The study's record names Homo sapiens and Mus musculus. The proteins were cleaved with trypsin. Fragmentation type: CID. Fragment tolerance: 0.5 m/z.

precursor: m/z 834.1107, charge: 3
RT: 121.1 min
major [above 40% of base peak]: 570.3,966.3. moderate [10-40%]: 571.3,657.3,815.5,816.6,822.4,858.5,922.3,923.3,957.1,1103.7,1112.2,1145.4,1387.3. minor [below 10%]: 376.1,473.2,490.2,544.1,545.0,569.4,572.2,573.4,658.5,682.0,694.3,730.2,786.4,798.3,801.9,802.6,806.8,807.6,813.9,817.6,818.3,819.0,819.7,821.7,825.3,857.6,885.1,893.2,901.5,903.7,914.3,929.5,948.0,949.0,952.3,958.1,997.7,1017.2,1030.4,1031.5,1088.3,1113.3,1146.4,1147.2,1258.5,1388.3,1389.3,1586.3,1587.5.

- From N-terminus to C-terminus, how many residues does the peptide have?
  18 residues in total.

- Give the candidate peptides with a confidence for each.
  [+229.1629]-LNETELTDLEAQQESPPK[+229.1629]
Conf.: 99%
Alternatives: none found

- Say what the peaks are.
  376.1 = y1, 473.2 = y2, 570.3 = y3, 571.3 = y3 isotope, 657.3 = y4, 658.5 = y4 isotope, 694.3 = b10++, 730.2 = b11++, 786.4 = y5 or y12++, 798.3 = b5-H2O, 914.3 = y6, 922.3 = b14++, 929.5 = b6, 957.1 = b15-H2O++, 966.3 = b15++, 1030.4 = b7, 1031.5 = b7 isotope, 1145.4 = b8, 1146.4 = b8 isotope, 1258.5 = b9, 1387.3 = b10, 1388.3 = b10 isotope

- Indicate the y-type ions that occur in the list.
  y1, y2, y3, y4 and y6.

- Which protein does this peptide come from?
  Zinc transporter ZIP10 (Slc39a10, Q6P5F6, Mus musculus), residues 579 to 596.